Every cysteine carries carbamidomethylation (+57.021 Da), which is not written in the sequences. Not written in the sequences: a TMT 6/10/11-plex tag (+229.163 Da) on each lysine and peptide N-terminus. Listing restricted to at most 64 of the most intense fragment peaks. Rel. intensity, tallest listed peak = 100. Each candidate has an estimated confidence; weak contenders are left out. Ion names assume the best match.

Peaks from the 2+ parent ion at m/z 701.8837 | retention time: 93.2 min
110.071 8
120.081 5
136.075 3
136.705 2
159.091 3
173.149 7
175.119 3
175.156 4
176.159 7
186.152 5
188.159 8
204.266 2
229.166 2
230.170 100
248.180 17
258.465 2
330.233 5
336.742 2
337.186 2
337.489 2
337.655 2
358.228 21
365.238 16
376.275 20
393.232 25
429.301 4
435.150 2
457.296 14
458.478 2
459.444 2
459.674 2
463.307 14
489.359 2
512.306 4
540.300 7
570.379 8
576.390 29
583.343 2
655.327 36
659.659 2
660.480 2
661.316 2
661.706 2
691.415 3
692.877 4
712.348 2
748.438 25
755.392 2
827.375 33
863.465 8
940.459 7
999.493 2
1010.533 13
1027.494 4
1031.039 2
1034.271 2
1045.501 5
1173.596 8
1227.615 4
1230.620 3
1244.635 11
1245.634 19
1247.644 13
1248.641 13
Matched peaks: 230.170: intact tag | 655.327: b3 | 827.375: b5 | 576.390: y3 | 748.438: y5 | 393.232: b1 | 376.275: y1 | 365.238: a1 | 463.307: y2 | 1010.533: y7 | 863.465: y6 | 540.300: b2 | 940.459: b6 | 120.081: imm(F) | 692.877: parent-H2O++ | 512.306: a2 | 1027.494: b7 | 691.415: y4 | 136.075: imm(Y) | 712.348: b4 | 435.150: int FDGD | 999.493: a7
Interpretation: YFDGDLSK - very strong
Mods: only the fixed ones
Elemental formula: C59[13C]8H101N11[15N]2O19
Intensity explained: 62%
Cleavages seen: 7 of 7
Source protein: Glucosamine-6-phosphate deaminase 2 (Gnpda2, Q9CRC9)
Protein positions: 173-180
Protein's organism: Mus musculus
Precursor neutral mass: 1401.753 Da

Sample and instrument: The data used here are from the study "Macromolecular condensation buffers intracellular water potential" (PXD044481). Taxonomy: Mus musculus. Sample conditions: material: primary lung fibroblasts; tmt channels: control, hypoosmotic, hyperosmotic, low temperature, high temperature (duplicates) mixed in one run. Enzyme: trypsin. The spectra come from Q Exactive, and fragmentation was by HCD.